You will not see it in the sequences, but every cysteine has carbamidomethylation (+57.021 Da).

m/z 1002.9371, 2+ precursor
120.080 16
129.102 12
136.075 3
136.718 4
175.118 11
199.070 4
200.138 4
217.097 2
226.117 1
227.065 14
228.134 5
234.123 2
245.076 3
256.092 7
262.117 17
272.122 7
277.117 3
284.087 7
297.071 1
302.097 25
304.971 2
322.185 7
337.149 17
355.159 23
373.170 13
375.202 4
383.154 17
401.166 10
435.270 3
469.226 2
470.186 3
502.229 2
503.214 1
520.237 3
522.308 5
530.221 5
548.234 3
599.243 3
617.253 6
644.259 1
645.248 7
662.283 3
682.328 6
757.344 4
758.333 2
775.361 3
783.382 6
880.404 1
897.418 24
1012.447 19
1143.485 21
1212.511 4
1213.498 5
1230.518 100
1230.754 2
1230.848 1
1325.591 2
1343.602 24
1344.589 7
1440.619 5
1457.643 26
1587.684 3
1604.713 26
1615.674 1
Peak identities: {"imm. F": 120.080, "y1": 175.118, "internal NI-CO": 200.138, "b2-H2O": 227.065, "internal NI": 228.134, "internal FN-CO": 234.123, "b2": 245.076, "internal FN": 262.117, "internal DGV": 272.122, "b3-H2O": 284.087, "b3": 302.097, "y2": 322.185, "a4": 373.170, "internal FNI": 375.202, "b4-H2O": 383.154, "b4": 401.166, "y3": 435.270, "a5": 520.237, "y4": 522.308, "b5-H2O": 530.221, "b5": 548.234, "b6-H2O": 644.259, "b6-NH3": 645.248, "b6": 662.283, "y5": 682.328, "b7-H2O": 757.344, "b7-NH3": 758.333, "b7": 775.361, "y6": 783.382, "y7-NH3": 880.404, "y7": 897.418, "y8": 1012.447, "y9": 1143.485, "y10-H2O": 1212.511, "y10-NH3": 1213.498, "y10": 1230.518, "y11-H2O": 1325.591, "y11": 1343.602, "y12-NH3": 1440.619, "y12": 1457.643, "y13-NH3": 1587.684, "y13": 1604.713}
Candidate: EDGVFNISMDNTCSLFR
Assignment confidence: secure
Mods: only the fixed ones; Chemical formula: C84H129N23O30S2; Monoisotopic mass: 2003.8717 Da; Matched intensity: 81%; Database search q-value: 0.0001; Organism: Mus musculus; Observed mass: 2003.860 Da

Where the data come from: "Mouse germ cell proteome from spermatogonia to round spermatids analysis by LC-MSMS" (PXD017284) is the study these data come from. The sample material stems from Mus musculus. Sample details: material: male germ cells; fraction: fraction 2. The protease used was trypsin. These are HCD spectra acquired on Q Exactive HF.